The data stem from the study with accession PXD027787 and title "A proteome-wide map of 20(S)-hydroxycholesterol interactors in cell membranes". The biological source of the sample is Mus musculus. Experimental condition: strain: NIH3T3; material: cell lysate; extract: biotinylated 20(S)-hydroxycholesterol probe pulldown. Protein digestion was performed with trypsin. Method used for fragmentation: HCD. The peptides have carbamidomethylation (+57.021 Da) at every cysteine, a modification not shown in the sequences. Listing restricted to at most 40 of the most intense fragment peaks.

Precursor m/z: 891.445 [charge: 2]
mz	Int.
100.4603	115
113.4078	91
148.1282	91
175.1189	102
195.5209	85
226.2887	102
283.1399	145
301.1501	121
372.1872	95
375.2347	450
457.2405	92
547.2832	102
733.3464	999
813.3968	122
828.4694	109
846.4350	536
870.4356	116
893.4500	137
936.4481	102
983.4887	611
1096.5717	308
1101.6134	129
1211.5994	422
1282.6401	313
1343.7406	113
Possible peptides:
1. (carb)-LSGAQADLHIGEGDSIR: 85%
Elemental formula: C73H120N24O28; Share of listed intensity explained: 79%; Backbone bonds with an ion: 12 of 16; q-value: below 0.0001; Precursor neutral mass: 1780.875 Da
Labelled peaks: y1 at 175.12, y3 at 375.23, y5 at 547.28, y7 at 733.35, y8 at 846.44, y9 at 983.49, y10 at 1096.57, y11 at 1211.60, y12 at 1282.64, y16^2 at 813.40, b3 at 301.15, b4 at 372.19, b9 at 936.45, b3-H2O at 283.14